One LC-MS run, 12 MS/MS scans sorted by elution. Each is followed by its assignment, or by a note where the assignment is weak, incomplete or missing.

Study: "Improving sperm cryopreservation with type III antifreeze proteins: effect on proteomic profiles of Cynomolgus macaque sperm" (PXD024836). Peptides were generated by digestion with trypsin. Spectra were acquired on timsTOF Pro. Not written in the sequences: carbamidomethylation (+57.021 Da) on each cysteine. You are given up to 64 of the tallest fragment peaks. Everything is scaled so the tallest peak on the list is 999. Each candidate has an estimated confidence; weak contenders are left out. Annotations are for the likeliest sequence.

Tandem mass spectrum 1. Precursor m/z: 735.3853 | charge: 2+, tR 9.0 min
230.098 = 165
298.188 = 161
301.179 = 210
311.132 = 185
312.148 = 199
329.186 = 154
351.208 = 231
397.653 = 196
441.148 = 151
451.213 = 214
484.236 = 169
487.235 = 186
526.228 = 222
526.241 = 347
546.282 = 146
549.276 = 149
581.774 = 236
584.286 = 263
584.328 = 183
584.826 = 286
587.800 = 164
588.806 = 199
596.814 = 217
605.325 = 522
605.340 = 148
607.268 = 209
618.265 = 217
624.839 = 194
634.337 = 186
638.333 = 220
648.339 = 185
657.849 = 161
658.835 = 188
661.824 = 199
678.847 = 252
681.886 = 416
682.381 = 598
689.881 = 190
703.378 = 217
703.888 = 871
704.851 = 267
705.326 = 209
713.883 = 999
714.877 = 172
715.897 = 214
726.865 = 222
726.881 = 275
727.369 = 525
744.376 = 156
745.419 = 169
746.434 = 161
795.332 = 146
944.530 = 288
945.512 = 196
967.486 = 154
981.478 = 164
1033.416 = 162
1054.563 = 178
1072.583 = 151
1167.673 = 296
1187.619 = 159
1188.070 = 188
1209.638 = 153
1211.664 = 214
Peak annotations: 944.530 (y8+) | 1072.583 (y9+ +Q) | 1209.638 (y10+ +H) | 605.340 (y10++) | 678.847 (y11++ +M(ox)) | 526.241 (b4+) | 1054.563 (y9-H2O+) | 596.814 (y10-NH3++) | 726.881 (precursor-NH3++)
Candidate: IM(ox)HQTVKELSPK(carb) - 0.30

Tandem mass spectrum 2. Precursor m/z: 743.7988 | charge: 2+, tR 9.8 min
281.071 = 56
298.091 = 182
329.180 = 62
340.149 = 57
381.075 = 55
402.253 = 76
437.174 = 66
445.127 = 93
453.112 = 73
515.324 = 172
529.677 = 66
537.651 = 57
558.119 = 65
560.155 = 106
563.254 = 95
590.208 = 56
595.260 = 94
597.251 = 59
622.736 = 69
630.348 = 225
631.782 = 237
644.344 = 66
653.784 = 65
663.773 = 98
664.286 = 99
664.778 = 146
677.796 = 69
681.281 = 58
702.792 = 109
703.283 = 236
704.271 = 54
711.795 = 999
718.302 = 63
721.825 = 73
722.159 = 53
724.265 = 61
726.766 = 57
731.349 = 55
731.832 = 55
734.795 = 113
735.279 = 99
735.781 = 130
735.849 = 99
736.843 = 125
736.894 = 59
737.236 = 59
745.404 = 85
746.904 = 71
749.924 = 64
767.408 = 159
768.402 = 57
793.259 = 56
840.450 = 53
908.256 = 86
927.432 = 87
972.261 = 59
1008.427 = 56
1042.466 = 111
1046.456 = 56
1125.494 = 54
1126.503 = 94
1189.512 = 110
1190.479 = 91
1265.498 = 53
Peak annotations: 402.253 (y3+ +LNR) | 515.324 (y4+ +L) | 630.348 (y5+ +D) | 767.408 (y6+ +H) | 927.432 (y7+ +C) | 1042.466 (y8+ +D) | 1189.512 (y9+ +M(ox)) | 595.260 (y9++) | 663.773 (y10++ +H) | 298.091 (b2+ +CH) | 445.127 (b3+ +M(ox)) | 560.155 (b4+ +D) | 972.261 (b7+ +CHD) | 1125.494 (y9-CH4SO+) | 563.254 (y9-CH4SO++) | 631.782 (y10-CH4SO++) | 711.795 (precursor-CH4SO++) | 734.795 (precursor-H2O++) | 735.279 (precursor-NH3++) | 735.781 (precursor-NH3++ isotope)
Candidate: CHM(ox)DCHDLLNR - 0.99

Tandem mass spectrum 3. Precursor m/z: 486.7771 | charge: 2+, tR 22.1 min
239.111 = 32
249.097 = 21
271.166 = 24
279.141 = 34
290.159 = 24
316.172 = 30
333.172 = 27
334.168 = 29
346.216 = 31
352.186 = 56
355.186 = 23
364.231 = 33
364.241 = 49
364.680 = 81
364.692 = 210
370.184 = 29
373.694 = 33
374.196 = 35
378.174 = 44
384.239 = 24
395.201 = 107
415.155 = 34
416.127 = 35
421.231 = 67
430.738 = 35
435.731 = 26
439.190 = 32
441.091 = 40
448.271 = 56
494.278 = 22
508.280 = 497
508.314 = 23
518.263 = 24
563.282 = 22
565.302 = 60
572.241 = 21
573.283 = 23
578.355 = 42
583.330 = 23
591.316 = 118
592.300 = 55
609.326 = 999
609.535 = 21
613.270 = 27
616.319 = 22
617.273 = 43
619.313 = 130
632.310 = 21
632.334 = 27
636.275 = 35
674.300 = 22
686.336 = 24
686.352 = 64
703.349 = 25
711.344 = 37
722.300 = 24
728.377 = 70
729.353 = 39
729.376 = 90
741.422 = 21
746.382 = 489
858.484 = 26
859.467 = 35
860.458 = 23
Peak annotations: 395.201 (y3+ +YGR) | 508.280 (y4+ +L) | 609.326 (y5+ +T) | 746.382 (y6+ +H) | 373.694 (y6++) | 859.467 (y7+ +L) | 364.231 (b3+ +LLH) | 578.355 (b5+ +TL) | 741.422 (b6+ +Y) | 378.174 (y3-NH3+) | 591.316 (y5-H2O+) | 592.300 (y5-NH3+) | 728.377 (y6-H2O+) | 729.353 (y6-NH3+) | 364.692 (y6-H2O++) | 421.231 (y7-H2O++) | 346.216 (b3-H2O+) | 239.111 (internal HT) | 334.168 (internal LYG)
Candidate: LLHTLYGR - 0.99

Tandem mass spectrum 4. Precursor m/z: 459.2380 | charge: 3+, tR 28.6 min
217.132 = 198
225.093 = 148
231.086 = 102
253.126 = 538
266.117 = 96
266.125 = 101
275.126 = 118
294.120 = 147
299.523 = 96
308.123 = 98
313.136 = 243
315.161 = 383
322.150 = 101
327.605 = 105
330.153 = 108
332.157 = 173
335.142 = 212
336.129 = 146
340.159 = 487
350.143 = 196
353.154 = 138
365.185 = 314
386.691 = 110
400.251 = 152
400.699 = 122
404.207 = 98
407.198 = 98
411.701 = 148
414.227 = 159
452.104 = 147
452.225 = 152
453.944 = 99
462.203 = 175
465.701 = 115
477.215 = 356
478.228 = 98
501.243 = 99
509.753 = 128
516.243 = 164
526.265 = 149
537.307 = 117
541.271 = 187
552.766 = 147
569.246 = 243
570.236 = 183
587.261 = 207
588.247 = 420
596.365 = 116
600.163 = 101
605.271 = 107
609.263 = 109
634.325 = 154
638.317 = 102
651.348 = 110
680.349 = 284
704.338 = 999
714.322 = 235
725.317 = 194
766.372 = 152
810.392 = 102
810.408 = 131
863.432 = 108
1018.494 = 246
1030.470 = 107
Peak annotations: 253.126 (y2+ +PH) | 340.159 (y3+ +S) | 477.215 (y4+ +H) | 605.271 (y5+ +Q) | 704.338 (y6+ +V) | 1018.494 (y9+ +SNI) | 509.753 (y9++) | 322.150 (y3-H2O+) | 587.261 (y5-H2O+) | 588.247 (y5-NH3+) | 400.699 (y7-NH3++) | 501.243 (y9-NH3++) | 541.271 (b5-H2O+) | 217.132 (a2+) | 315.161 (internal ISN) | 332.157 (internal MIS) | 335.142 (internal QHS-H2O) | 353.154 (internal QHS) | 414.227 (internal SNIV)
Candidate: LMISNIVQHSPH - 0.99

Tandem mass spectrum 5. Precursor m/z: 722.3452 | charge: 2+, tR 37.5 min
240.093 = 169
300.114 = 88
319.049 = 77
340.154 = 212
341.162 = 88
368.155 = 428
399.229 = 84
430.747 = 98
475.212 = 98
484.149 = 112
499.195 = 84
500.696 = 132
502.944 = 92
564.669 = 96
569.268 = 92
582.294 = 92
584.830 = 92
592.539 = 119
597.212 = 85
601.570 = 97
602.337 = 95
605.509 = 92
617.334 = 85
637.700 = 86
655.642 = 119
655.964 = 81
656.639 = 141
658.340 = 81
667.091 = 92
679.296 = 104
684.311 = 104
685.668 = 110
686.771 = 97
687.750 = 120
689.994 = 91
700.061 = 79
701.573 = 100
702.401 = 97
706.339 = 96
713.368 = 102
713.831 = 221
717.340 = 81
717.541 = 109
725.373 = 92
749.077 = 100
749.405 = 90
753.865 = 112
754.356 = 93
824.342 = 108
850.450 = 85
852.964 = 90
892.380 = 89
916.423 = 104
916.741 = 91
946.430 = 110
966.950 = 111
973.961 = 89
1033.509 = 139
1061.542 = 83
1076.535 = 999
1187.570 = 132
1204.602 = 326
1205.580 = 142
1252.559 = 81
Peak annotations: 602.337 (y4+) | 749.405 (y5+ +F) | 850.450 (y6+ +T) | 1204.602 (y9+ +QPE) | 240.093 (b2+ +QE(-h2o)) | 368.155 (b3+ +Q) | 399.229 (y3-NH3+) | 1187.570 (y9-NH3+) | 1252.559 (b10-NH3+) | 713.831 (precursor-NH3++) | 475.212 (internal PETF)
Candidate: QE(-h2o)QPETFWIQR - 0.90

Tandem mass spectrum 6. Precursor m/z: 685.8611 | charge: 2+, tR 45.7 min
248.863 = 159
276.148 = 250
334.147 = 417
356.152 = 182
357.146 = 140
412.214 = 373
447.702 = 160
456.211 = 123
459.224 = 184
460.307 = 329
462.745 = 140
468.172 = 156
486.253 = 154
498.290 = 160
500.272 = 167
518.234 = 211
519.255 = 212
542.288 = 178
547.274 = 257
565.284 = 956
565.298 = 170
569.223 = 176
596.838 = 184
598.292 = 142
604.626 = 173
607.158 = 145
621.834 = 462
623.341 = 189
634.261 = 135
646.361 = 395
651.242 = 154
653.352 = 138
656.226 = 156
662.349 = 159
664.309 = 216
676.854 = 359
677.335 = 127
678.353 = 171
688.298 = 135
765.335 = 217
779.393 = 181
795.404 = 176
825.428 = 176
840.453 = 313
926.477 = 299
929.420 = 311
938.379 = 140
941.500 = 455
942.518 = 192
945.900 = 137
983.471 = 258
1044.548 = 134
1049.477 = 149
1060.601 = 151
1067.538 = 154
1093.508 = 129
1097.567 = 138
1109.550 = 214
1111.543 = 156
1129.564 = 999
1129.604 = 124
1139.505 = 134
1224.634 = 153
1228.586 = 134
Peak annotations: 460.307 (y4+) | 646.361 (y6+ +GE) | 840.453 (y8+ +GH) | 941.500 (y9+ +T) | 1129.604 (y11+ +ST) | 565.298 (y11++) | 621.834 (y12++ +I) | 456.211 (b10++) | 1111.543 (b12+ +SI) | 1224.634 (b13+ +L) | 462.745 (y9-NH3++) | 412.214 (b5-H2O+) | 1093.508 (b12-H2O+) | 547.274 (b12-H2O++) | 676.854 (precursor-H2O++)
Candidate: GAISTTGHGESILK - 0.99

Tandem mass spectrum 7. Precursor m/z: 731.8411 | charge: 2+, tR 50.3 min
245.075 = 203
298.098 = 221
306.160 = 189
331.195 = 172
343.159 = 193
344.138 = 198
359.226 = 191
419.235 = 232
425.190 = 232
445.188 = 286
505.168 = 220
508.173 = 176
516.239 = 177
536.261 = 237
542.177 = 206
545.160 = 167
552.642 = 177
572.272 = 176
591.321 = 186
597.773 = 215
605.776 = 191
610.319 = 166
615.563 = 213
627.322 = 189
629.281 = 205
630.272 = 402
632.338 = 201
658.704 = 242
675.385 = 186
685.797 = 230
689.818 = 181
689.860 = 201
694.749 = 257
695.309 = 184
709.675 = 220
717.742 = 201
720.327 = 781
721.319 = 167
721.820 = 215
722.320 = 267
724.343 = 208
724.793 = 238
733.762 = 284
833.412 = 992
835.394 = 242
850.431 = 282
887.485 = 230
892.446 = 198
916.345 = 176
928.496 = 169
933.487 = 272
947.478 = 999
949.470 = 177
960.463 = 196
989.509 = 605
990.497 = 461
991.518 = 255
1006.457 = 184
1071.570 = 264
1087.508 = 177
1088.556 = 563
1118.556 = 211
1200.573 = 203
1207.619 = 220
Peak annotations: 306.160 (y2+ +MR) | 720.327 (y6+) | 833.412 (y7+ +L) | 989.509 (y9+ +GV) | 1118.556 (y10+ +E) | 245.075 (b2+ +ED) | 629.281 (b6+) | 1200.573 (y11-NH3+) | 724.343 (b7-H2O+)
Candidate: EDVEGVLGEDIMR via the M+1 peak - 0.99

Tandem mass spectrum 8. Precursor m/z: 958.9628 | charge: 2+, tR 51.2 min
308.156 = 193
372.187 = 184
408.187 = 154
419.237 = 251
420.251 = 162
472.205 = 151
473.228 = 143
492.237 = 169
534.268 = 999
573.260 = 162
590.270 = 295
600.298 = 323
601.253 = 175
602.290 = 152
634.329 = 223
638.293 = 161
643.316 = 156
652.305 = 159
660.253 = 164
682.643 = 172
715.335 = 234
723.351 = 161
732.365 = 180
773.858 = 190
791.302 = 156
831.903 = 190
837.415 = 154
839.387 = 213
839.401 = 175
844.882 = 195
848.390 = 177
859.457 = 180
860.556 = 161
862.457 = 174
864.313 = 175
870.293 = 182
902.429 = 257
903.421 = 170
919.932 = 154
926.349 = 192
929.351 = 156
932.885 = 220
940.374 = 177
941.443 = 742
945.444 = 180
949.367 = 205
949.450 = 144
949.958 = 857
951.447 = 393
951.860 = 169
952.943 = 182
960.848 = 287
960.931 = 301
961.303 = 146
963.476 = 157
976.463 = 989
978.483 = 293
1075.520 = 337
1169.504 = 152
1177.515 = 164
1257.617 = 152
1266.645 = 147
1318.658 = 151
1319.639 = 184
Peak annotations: 419.237 (y3+ +IMR) | 534.268 (y4+ +D) | 976.463 (y8+) | 1075.520 (y9+ +V) | 602.290 (y10++ +Q) | 723.351 (y12++ +QN) | 902.429 (y15++ +QQ(deam)T) | 600.298 (b5+) | 949.958 (precursor-H2O++)
Candidate: LQQ(deam)TQNQVDEVVDIMR - 0.10 / LQQTQN(deam)QVDEVVDIMR - 0.05 / LQQTQ(deam)NQVDEVVDIMR - 0.05 / LQ(deam)QTQNQVDEVVDIMR - 0.05

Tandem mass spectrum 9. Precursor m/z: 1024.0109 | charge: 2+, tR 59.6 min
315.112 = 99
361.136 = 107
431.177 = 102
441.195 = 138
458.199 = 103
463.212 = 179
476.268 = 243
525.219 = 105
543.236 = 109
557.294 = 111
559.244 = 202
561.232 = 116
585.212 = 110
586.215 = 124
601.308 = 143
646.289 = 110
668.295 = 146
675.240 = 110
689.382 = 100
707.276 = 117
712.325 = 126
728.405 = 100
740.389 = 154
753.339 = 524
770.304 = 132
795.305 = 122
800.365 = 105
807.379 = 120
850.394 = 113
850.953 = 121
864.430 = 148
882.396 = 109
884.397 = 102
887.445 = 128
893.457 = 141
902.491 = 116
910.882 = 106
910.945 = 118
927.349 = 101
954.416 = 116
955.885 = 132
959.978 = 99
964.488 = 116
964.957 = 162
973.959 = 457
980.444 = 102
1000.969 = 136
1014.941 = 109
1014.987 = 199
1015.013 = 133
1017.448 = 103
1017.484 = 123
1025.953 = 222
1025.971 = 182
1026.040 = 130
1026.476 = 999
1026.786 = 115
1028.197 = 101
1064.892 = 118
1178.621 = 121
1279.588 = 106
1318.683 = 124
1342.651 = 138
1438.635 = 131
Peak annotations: 476.268 (y4+) | 458.199 (b4+) | 559.244 (b5+ +T) | 800.365 (b8-H2O+) | 1015.013 (precursor-H2O++)
Candidate: PCTVTTASPLEEATLSELK - 0.50

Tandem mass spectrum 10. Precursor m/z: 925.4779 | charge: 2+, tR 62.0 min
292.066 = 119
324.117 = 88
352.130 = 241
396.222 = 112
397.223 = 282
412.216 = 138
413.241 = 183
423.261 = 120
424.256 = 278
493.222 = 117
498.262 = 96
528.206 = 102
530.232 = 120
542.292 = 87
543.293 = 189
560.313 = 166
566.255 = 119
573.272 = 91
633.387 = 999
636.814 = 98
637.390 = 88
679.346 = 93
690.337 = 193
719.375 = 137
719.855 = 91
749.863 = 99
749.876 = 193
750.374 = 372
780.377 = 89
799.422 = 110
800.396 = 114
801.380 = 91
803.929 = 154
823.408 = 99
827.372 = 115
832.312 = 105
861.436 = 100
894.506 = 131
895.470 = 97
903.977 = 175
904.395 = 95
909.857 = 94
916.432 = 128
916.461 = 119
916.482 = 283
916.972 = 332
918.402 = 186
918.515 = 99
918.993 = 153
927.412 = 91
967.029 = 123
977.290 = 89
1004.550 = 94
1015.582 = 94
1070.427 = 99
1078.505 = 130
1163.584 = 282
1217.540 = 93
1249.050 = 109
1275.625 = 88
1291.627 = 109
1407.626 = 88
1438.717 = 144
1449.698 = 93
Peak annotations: 423.261 (y3+ +YLK) | 633.387 (y5+ +PL) | 918.515 (y8+ +DGI) | 719.375 (y12++) | 861.436 (y14++ +K(carb)L) | 413.241 (b3+ +QK(carb)L) | 560.313 (b4+ +F) | 636.814 (y11-H2O++) | 396.222 (b3-NH3+) | 542.292 (b4-H2O+) | 543.293 (b4-NH3+) | 799.422 (b6-H2O+) | 800.396 (b6-NH3+) | 916.482 (precursor-H2O++) | 916.972 (precursor-NH3++)
Candidate: QK(carb)LFQEDDGIPLYLK - 0.20 / (carb)-QKLFQEDDGIPLYLK - 0.15

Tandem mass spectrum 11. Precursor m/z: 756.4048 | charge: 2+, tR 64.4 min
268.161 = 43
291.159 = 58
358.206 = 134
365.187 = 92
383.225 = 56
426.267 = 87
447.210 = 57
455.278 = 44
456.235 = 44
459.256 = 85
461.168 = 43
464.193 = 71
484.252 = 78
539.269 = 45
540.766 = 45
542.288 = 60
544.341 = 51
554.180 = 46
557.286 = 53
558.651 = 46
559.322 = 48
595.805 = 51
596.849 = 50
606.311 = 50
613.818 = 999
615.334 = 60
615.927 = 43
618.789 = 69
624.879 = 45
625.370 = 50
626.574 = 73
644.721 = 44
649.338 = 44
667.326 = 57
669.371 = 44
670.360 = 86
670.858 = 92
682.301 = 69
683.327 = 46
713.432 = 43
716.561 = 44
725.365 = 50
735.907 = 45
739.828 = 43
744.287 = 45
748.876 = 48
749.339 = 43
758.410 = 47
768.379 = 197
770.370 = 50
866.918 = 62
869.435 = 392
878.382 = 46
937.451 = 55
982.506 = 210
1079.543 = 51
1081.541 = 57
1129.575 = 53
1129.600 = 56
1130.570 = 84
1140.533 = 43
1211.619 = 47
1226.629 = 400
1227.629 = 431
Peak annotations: 667.326 (y5+) | 768.379 (y6+ +T) | 869.435 (y7+ +T) | 982.506 (y8+ +L) | 1129.575 (y9+ +F) | 1226.629 (y10+ +P) | 613.818 (y10++) | 670.360 (y11++ +I) | 383.225 (b4+) | 268.161 (b3-H2O+) | 625.370 (b6-H2O+) | 358.206 (internal IPF) | 459.256 (internal TIPF) | 670.858 (y11++ isotope) | 1227.629 (y10+ isotope)
Candidate: ATIPFLTTDLTYR - 0.99

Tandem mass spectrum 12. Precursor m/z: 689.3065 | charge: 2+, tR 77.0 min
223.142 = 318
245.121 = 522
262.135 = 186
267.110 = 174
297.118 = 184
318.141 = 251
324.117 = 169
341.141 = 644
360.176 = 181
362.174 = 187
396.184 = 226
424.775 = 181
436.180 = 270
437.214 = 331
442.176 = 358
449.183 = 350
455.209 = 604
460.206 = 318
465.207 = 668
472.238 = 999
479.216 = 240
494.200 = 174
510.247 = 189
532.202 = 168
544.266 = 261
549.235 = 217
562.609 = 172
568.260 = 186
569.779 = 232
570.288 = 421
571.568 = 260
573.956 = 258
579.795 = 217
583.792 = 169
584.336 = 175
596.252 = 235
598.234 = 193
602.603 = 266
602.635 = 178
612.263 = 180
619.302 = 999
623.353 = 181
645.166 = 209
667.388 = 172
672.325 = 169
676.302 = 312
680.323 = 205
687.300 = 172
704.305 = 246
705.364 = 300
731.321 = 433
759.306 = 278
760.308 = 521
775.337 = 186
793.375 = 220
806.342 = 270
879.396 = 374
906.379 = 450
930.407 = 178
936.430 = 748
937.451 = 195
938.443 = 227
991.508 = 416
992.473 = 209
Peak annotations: 472.238 (y4+) | 619.302 (y5+ +F) | 936.430 (y8+ +PGY) | 442.176 (b3+ +MYF) | 596.252 (b5+ +PG) | 759.306 (b6+ +Y) | 906.379 (b7+ +F) | 455.209 (y4-NH3+) | 267.110 (a2+) | 731.321 (a6+) | 318.141 (internal PGY) | 341.141 (internal PNE) | 465.207 (internal YFPG) | 676.302 (internal PGYFPN)
Candidate: MYFPGYFPNEL - 0.65